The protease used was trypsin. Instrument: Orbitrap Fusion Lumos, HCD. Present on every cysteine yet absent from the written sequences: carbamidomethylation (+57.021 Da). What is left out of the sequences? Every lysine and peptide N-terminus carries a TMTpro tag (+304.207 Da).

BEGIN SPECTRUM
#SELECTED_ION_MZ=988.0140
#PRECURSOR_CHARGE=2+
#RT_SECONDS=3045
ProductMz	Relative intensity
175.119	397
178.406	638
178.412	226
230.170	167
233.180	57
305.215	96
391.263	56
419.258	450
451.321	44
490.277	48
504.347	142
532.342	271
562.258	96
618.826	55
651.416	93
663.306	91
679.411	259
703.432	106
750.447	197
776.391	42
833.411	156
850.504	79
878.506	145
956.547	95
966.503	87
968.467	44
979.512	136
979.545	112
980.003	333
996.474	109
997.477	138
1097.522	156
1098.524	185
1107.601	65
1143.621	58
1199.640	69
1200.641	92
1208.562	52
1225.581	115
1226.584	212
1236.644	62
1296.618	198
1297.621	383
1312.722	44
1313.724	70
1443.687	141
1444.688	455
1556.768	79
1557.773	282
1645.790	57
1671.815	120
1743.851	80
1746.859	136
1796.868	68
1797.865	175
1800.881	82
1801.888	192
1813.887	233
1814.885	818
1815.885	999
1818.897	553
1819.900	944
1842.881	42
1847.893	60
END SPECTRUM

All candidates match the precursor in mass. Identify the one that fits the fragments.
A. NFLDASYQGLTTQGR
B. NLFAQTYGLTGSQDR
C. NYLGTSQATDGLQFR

B. Matched b and y ions per candidate: 6 for A, 19 for B and 4 for C.

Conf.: 0.99
Marked peaks: y1 +R = 175.119, y5 = 562.258, y6 +T = 663.306, y7 +L = 776.391, y8 +G = 833.411, y9 +Y = 996.474, y10 +T = 1097.522, y11 +Q = 1225.581, y12 +A = 1296.618, y13 +F = 1443.687, y14 +L = 1556.768, b1 +N = 419.258, b2 +L = 532.342, b3 +F = 679.411, b4 +A = 750.447, b5 +Q = 878.506, b6 +T = 979.545, b8 +YG = 1199.640, b9 +L = 1312.722, y11-17 = 1208.562, a1 = 391.263, a2 = 504.347, a3 = 651.416, intact tag = 305.215, y10 13C = 1098.524, b8 13C = 1200.641, b9 13C = 1313.724